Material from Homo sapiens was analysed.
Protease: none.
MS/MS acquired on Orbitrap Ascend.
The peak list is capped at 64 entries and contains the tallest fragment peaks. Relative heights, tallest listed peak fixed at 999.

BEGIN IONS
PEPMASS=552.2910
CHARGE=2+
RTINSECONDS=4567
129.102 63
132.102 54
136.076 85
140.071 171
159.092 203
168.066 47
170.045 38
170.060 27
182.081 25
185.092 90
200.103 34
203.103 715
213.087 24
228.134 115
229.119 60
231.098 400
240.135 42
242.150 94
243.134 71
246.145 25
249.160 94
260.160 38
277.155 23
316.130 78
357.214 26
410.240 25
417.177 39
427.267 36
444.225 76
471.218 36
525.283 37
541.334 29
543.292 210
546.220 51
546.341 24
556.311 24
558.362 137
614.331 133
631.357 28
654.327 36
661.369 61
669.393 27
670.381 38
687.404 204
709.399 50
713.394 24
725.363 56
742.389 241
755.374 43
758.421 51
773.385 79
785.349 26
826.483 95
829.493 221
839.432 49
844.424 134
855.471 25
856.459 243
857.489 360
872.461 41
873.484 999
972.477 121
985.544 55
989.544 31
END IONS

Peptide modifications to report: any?
Modifications to report: none.

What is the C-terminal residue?
Leucine or isoleucine, i.e. L/I.

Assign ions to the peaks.
y1 132.102 | y2 260.160 | y5 558.362 | y6 687.404 | y7 873.484 | b2 231.098 | b3 417.177 | b4 546.220 | b6 773.385 | b7 844.424 | b8 972.477 | y2-18 242.150 | y2-17 243.134 | y5-17 541.334 | y6-18 669.393 | y6-17 670.381 | y7-18 855.471 | y7-17 856.459 | b2-18 213.087 | b6-18 755.374 | a2 203.103 | int. AQ 200.103 | int. EW 316.130 | int. EKV 357.214 | int. KVAQ 427.267 | int. WEK 444.225 | int. WEKV 543.292 | imm W 159.092

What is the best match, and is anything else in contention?
1. TEWEKVAQL	0.99
Likely co-fragmented peptide: IYLRDPVQV/2 at m/z 551.82, with y2 246.145 | b2 277.155 | b4 546.341 | b5 661.369 | y6 713.394 | b6 758.421 | y7 826.483 | b7 857.489 | b8 985.544 | y8 989.544